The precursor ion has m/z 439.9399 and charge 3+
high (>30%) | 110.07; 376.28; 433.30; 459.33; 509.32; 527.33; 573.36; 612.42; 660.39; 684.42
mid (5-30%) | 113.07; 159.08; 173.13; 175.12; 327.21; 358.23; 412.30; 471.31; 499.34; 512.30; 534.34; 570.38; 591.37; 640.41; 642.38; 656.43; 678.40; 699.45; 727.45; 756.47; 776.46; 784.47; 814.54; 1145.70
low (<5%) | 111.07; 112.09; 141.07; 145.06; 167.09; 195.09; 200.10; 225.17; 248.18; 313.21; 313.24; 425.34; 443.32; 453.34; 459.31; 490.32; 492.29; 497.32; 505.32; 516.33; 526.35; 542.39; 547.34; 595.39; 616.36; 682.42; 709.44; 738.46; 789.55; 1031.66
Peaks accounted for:
376.28  y1 +K(+229.16)
433.30  y2 +G
534.34  y3 +T
591.37  y4 +G
678.40  y5 +S
327.21  b3 +RLG
527.33  b5 +IS
640.41  b6 +L
727.45  b7 +S
784.47  b8 +G
516.33  y3-H2O
573.36  y4-H2O
660.39  y5-H2O
509.32  b5-H2O
709.44  b7-H2O
499.34  a5
612.42  a6
699.45  a7
756.47  a8
141.07  int GT-H2O
145.06  int SG
159.08  int GT
112.09  imm. R-NH3
ID: RLGISLSGTGK(+229.16)
Probability correct: 0.99
Other possibilities: -
PTMs: a TMT 6/10/11-plex tag on K11
Calculated monoisotopic mass: 1316.7979 Da
Error: -0.0 ppm
Share of listed intensity explained: 58%
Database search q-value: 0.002
From protein: Small ribosomal subunit protein uS4 (rpsD, P66562)
Residues: 14-24
Neutral mass: 1316.798 Da
Order taken from the database: R1-G3, I4-S5

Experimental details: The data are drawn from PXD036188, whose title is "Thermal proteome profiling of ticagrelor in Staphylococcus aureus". This one is from Staphylococcus aureus. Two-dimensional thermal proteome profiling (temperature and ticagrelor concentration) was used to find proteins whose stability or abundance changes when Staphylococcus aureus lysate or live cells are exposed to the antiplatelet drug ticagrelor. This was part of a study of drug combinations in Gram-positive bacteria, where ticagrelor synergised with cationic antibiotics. Sample details: tmt mix: ticagrelor doses and temperatures (2D thermal proteome profiling). Proteolytic enzyme: trypsin. Note that the instrument was Q Exactive.